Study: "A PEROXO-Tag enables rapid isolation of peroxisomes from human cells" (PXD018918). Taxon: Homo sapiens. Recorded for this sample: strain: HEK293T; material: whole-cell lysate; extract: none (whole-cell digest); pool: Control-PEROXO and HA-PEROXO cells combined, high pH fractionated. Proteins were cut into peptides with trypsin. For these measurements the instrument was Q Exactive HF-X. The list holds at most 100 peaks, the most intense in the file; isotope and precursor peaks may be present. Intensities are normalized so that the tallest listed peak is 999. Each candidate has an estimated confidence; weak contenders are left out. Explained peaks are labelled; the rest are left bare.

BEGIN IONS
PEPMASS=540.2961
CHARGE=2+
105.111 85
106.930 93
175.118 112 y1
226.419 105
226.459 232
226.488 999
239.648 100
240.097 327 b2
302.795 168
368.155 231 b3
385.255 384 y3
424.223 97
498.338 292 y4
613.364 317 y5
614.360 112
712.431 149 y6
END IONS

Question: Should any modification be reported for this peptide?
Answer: Yep: cyclisation to pyroglutamate on the N-terminus.

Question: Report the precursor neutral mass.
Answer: Taking the proton mass 1.00728 off the m/z and then multiplying by 2 gives 1078.578 Da.

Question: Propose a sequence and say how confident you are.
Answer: (-17.03)-QQQVDIPLR (confident, 99%)

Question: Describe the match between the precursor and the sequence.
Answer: The calculated m/z equals 540.2958; accordingly, the error equals +0.5 ppm.

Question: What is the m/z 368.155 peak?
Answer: It is b3 at m/z 368.155: the first 3 residues (QQQ), charge 1+.

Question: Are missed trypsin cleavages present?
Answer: Missed sites: 0.

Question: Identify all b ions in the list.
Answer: b2 and b3.